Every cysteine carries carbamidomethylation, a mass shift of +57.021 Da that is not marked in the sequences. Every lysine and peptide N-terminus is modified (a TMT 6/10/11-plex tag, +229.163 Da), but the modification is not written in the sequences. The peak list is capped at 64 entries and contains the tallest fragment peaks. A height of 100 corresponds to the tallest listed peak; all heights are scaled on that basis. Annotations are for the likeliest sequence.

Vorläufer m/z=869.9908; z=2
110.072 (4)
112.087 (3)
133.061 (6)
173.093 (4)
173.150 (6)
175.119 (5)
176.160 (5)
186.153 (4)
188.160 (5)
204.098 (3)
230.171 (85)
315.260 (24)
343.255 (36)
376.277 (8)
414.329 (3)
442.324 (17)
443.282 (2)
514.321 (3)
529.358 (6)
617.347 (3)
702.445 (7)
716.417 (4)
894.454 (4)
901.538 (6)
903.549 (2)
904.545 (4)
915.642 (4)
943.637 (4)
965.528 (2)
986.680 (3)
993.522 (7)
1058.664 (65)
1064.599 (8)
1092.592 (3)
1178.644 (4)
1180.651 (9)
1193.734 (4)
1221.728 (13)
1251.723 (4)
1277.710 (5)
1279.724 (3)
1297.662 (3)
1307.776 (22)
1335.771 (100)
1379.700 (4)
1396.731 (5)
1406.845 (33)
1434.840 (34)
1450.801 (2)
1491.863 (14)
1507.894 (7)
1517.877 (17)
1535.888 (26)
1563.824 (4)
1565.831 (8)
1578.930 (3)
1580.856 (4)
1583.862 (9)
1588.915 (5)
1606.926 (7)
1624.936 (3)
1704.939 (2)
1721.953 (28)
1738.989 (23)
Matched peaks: 133.061 -> y1, 173.093 -> int. TA, 204.098 -> y2, 230.171 -> tag ion, 315.260 -> a1, 343.255 -> b1, 414.329 -> a2, 442.324 -> b2, 529.358 -> b3, 617.347 -> int. SGKD, 915.642 -> a5, 943.637 -> b5, 1058.664 -> b6, 1193.734 -> a7, 1221.728 -> b7, 1297.662 -> y10, 1307.776 -> a8, 1335.771 -> b8, 1379.700 -> y11-NH3, 1396.731 -> y11, 1406.845 -> a9, 1434.840 -> b9, 1507.894 -> a10, 1517.877 -> b10-H2O, 1535.888 -> b10, 1578.930 -> a11, 1588.915 -> b11-H2O, 1606.926 -> b11, 1738.989 -> prec
Best candidate: IVSGKDYNVTAN (99%)
Monoisotopic mass: 1737.9667 Da; Precursor error: +0.2 ppm; Protein match: L-lactate dehydrogenase A chain (LDHA, P00338); Residues: 77-88; Taxon: Homo sapiens; Neutral mass: 1737.967 Da; Order not shown by the fragments: G4-K5

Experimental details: Species: Homo sapiens. Recorded for this sample: strain: iPSC line with NKX2-1 GFP and SFTPC tdTomato reporters; material: iPSC-derived alveolar epithelial type 2 cells; genotype: doxycycline-inducible KRAS G12D in AAVS1; extract: whole proteome; tmt mix: doxycycline vs vehicle. Proteolysis: trypsin. The instrument in this experiment was Q Exactive HF-X. Peaks come from MaxQuant's processed lists, in which most multiply charged fragments are given as 1+.